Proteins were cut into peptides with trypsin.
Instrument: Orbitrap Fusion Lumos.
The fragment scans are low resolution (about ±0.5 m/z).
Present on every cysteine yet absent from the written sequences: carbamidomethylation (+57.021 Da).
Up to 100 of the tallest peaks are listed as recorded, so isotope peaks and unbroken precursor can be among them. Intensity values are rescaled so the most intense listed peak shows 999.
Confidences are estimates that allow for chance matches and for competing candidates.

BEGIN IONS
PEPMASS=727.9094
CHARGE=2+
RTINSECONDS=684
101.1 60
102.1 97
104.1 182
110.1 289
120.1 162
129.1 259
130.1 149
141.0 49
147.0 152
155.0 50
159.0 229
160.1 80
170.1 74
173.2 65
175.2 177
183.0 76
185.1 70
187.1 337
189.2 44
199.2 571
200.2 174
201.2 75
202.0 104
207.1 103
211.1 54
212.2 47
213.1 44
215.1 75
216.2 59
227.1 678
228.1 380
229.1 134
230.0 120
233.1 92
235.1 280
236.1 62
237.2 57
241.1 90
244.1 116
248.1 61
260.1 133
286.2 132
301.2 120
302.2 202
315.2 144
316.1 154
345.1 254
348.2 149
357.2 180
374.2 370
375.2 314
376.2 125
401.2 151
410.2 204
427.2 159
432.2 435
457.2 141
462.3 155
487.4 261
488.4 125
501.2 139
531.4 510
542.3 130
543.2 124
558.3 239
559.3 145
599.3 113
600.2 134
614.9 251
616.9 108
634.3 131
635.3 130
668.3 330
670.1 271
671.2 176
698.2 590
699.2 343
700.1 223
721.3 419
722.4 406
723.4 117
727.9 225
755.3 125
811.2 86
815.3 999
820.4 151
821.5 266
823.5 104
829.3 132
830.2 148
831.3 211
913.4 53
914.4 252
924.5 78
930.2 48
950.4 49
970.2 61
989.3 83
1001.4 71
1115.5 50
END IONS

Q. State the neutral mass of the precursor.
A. 1453.804 Da, from (m/z − 1.00728) × 2.

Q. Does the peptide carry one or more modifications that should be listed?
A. No, there is none to report.

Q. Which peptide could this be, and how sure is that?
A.
- LLINSVFHVGAER 0.99

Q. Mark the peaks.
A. y(7) 815.3 | b(2) 227.1 | a(2) 199.2 | y(5) 531.4 | y(4) 432.2 | y(6) 668.3 | y(3) 375.2 | immonium H 110.1 | y(8) 914.4 | y(11)++ 614.9 | y(10)++ 558.3 | y(3)-H2O 357.2 | y(1) 175.2 | immonium F 120.1 | y(9)++ 501.2 | y(2)-H2O 286.2 | b(8) 924.5 | y(9) 1001.4 | y(10) 1115.5

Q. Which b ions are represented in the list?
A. b2 and b8.

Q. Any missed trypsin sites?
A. No missed cleavages.

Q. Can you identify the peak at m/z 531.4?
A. The ion at m/z 531.4 is y(5), corresponding to the last 5 residues (VGAER), charge 1+.

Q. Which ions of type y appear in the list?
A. y1, y3, y4, y5, y6, y7, y8, y9, y10 and y11.